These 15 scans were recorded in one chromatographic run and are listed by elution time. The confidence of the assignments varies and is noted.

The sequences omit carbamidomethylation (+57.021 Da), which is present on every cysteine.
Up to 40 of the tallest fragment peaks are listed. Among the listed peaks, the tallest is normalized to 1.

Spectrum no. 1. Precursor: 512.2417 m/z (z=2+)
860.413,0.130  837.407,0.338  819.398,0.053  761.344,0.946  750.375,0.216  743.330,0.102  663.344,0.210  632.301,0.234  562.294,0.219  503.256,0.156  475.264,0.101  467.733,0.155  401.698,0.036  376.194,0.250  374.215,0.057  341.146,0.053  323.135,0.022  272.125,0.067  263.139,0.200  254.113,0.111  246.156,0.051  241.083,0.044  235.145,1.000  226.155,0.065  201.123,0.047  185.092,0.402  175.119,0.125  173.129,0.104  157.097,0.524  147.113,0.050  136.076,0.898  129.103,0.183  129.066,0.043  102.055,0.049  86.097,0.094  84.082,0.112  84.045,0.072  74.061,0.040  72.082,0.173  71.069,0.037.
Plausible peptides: {"YVEEEQAR": "confident"}
Calculated mass: 1022.4669 Da | Explained intensity: 54% | Residues whose order the peaks leave open: none
Identified fragments: a2 (235.145) | y6 (761.344) | imm(Y) (136.076) | y5 (632.301) | b2 (263.139) | imm(V) (72.082) | y4 (503.256) | y7 (860.413) | y1 (175.119) | y6-H2O (743.330) | imm(E-H2O) (84.045) | y3 (374.215) | y2 (246.156) | imm(E) (102.055)

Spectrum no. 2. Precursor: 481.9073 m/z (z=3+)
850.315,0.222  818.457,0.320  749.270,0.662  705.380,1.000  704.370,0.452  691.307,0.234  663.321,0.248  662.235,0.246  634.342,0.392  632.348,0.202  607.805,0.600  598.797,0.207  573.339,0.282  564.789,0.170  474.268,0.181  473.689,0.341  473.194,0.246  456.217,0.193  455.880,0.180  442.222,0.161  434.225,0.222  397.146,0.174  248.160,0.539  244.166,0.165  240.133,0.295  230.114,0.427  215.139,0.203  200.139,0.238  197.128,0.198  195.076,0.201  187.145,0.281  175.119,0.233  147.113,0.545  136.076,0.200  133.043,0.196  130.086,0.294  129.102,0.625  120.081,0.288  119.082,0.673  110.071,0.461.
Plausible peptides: no peptide assigned

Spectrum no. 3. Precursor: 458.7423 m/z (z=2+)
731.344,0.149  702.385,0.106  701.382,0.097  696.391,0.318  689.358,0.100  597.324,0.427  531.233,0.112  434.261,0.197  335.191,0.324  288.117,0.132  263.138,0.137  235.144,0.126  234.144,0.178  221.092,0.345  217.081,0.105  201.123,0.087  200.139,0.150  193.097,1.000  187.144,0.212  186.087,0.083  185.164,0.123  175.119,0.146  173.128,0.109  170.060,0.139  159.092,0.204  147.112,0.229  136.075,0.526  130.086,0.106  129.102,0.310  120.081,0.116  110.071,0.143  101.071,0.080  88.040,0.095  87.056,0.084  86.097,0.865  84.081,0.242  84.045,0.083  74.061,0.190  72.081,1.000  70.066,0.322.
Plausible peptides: {"GYVYVTSK": "confident"}
Calculated mass: 915.4702 Da | Explained intensity: 62% | Residues whose order the peaks leave open: G1-Y2
Identified fragments: imm(V) (72.081) | a2 (193.097) | imm(Y) (136.075) | y5 (597.324) | b2 (221.092) | y3 (335.191) | y6 (696.391) | y1-H2O (129.102) | imm(K-NH3) (84.081) | y1 (147.112) | y4 (434.261) | imm(T) (74.061) | y2 (234.144) | int YV (263.138) | int YV-CO (235.144) | int VT-CO (173.128) | y1-NH3 (130.086) | int VT (201.123)

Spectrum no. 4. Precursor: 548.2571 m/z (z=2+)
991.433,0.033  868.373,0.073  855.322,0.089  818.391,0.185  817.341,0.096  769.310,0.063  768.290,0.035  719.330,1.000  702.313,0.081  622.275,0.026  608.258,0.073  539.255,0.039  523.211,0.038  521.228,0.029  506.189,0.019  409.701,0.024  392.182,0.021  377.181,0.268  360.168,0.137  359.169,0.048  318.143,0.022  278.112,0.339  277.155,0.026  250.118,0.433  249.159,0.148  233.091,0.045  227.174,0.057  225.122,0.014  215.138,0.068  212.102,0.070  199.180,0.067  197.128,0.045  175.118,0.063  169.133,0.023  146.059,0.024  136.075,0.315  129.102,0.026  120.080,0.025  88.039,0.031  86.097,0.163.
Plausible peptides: {"NYVPVCGMR": "fairly confident"}
Calculated mass: 1094.5001 Da | Explained intensity: 68% | Residues whose order the peaks leave open: N1-Y2, C6-M8
Identified fragments: y6 (719.330) | a2 (250.118) | b2 (278.112) | imm(Y) (136.075) | b3 (377.181) | y7 (818.391) | y6++ (360.168) | y1 (175.118) | b3-H2O (359.169) | int VP (197.128) | precursor-H2O++ (539.255) | y4 (523.211) | y5 (622.275) | y7++ (409.701) | int VP-CO (169.133)

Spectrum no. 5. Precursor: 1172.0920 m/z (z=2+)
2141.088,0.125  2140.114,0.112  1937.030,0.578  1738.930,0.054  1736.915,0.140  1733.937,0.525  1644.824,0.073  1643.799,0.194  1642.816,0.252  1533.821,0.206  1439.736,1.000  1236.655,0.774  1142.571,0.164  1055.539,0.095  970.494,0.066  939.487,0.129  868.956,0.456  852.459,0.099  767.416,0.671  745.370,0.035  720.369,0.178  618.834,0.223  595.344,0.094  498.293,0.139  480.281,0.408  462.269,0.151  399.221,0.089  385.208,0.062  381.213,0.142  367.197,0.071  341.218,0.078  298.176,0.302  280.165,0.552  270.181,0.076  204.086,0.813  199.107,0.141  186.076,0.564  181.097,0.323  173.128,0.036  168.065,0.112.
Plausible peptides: none found

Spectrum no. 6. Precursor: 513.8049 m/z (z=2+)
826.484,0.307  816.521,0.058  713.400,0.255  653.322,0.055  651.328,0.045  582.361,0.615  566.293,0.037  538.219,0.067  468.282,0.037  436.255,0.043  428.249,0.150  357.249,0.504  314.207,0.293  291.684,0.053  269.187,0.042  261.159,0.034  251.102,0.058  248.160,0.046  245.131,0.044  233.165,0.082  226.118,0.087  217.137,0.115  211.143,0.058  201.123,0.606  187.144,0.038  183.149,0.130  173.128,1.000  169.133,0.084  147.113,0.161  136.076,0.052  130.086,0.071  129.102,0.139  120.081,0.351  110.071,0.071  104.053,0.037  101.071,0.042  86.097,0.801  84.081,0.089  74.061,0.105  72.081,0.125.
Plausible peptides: {"SLLMPQPLK": "fairly confident"}
Calculated mass: 1025.5943 Da | Explained intensity: 79% | Residues whose order the peaks leave open: S1-L2, P5-Q6, P7-L8
Identified fragments: a2 (173.128) | imm(L/I) (86.097) | y5 (582.361) | b2 (201.123) | y3 (357.249) | y7 (826.484) | b3 (314.207) | y6 (713.400) | y1 (147.113) | y1-H2O (129.102) | int PL-CO (183.149) | int LM-CO (217.137) | imm(K-NH3) (84.081) | int PQ (226.118) | y1-NH3 (130.086) | int PL (211.143) | y5++ (291.684) | int LM (245.131) | int PQPL (436.255) | imm(Q) (101.071) | imm(M) (104.053) | y4-NH3 (468.282)

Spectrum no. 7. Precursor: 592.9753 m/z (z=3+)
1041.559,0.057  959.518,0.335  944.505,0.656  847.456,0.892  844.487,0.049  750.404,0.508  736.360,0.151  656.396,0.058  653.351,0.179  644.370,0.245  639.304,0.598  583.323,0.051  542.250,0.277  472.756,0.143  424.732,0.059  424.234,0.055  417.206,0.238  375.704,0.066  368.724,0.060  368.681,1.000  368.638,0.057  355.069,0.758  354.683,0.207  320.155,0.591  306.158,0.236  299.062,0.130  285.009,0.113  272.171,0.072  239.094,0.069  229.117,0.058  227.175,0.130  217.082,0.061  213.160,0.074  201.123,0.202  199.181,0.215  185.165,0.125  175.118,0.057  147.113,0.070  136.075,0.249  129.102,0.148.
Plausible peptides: unassigned

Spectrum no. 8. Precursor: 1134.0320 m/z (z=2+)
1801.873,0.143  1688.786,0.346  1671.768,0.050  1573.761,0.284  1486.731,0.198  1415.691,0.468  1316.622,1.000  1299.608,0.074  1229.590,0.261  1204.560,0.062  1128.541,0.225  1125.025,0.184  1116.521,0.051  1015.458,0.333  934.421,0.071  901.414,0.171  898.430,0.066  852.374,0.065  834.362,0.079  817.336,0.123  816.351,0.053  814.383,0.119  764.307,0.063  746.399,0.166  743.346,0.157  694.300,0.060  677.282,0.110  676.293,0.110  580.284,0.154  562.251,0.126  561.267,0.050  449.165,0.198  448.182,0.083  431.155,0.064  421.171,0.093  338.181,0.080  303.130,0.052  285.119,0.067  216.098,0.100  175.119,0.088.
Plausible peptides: no confident match

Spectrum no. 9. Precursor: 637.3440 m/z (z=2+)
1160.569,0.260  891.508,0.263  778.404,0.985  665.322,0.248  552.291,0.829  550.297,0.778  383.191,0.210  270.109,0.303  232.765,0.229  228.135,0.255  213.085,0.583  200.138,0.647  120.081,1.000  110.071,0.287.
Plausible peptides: {"LGPDIIDFVER": "fairly confident"}
Calculated mass: 1272.6714 Da | Explained intensity: 72% | Residues whose order the peaks leave open: L1-G2, P3-D4, F8-R11
Identified fragments: imm(F) (120.081) | y6 (778.404) | y9++ (552.291) | y4 (550.297) | int PD (213.085) | int GPD (270.109) | y5 (665.322) | b4 (383.191)

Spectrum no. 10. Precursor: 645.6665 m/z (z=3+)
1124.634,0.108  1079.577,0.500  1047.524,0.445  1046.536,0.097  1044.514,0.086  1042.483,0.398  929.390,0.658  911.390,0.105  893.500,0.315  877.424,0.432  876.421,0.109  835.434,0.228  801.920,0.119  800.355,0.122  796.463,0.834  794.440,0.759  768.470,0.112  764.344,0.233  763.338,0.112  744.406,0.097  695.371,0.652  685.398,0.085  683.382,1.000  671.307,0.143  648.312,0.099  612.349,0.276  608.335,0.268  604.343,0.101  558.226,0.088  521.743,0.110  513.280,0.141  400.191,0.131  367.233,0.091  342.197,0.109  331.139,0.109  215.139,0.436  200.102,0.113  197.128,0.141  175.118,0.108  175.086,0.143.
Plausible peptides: {"EGHYALEELVVSFNSIK": "confident"}
Calculated mass: 1933.9785 Da | Explained intensity: 35% | Residues whose order the peaks leave open: E1-A5, F13-K17
Identified fragments: y7 (794.440) | b8 (929.390) | y6 (695.371) | b9 (1042.483) | y8 (893.500) | y5 (608.335) | b6 (671.307) | b7 (800.355) | b9++ (521.743) | b8-H2O (911.390) | b5 (558.226)

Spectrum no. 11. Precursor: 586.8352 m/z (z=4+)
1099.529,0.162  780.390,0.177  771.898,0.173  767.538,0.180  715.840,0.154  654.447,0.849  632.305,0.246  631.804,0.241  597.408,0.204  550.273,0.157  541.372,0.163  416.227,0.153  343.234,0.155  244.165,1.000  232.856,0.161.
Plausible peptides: {"KEHFILDSEYLTTLLVVVPK": "fairly confident"}
Calculated mass: 2343.3090 Da | Explained intensity: 80% | Residues whose order the peaks leave open: K1-E9, L11-T13, P19-K20
Identified fragments: y2 (244.165) | y6 (654.447) | b10++ isotope (632.305) | b10++ (631.804) | y7 (767.538) | b13-H2O++ (780.390) | y5 (541.372) | b9 (1099.529) | b9++ (550.273) | y3 (343.234)

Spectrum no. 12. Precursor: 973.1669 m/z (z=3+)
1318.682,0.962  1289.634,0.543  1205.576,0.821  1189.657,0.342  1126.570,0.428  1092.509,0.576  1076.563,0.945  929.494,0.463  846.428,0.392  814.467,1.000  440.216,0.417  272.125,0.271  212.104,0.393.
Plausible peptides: {"YILDGWHQIYPNVEIFDPIETLNK": "fairly confident"}
Calculated mass: 2916.4698 Da | Explained intensity: 73% | Residues whose order the peaks leave open: Y1-I9, P11-V13, P18-K24
Identified fragments: y7 (814.467) | y11 (1318.682) | y9 (1076.563) | b10 (1289.634) | y8 (929.494) | b9 (1126.570) | int PNVE (440.216) | int PN (212.104) | y10 (1189.657)

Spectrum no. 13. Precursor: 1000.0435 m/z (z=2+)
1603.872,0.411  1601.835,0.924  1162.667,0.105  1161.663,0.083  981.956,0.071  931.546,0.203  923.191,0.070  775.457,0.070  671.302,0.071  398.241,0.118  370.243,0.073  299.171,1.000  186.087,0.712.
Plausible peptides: {"GQLVPDEVMVGVVLSEISK": "fairly confident"}
Calculated mass: 1998.0707 Da | Explained intensity: 84% | Residues whose order the peaks leave open: G1-Q2, P5-V8, M9-V10, G11-V12, V13-K19
Identified fragments: b3 (299.171) | y15 (1601.835) | b2 (186.087) | y9 (931.546) | b4 (398.241) | y11 isotope (1162.667) | y11 (1161.663) | a4 (370.243) | y7 (775.457)

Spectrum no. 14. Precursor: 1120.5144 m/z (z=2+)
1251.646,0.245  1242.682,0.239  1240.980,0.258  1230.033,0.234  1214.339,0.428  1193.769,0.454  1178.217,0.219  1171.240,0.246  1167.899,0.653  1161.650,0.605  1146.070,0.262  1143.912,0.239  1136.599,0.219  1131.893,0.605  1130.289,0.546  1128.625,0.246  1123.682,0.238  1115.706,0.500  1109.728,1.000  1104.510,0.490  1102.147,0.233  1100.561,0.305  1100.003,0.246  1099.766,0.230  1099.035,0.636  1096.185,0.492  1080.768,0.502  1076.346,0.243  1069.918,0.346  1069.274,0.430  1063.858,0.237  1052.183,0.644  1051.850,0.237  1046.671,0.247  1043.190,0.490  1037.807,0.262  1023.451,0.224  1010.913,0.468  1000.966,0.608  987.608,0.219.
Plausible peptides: unidentified

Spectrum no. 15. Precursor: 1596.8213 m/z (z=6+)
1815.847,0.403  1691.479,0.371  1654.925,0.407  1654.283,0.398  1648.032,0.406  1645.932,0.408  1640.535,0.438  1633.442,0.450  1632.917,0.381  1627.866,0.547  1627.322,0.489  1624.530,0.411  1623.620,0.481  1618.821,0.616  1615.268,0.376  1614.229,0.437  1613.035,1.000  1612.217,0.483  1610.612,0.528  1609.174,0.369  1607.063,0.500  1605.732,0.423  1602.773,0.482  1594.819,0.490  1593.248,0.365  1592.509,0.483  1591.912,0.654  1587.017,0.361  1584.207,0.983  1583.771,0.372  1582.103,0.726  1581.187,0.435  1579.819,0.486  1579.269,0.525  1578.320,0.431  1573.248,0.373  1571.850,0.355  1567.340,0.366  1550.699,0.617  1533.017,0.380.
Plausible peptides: unidentified

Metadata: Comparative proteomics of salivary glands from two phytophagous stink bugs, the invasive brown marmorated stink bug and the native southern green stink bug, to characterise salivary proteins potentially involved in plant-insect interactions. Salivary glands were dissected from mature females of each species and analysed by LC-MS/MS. Experimental condition: material: salivary glands (mature females); extract: soluble protein, trypsin digest. Proteins were digested with trypsin. Spectra from Q Exactive Plus.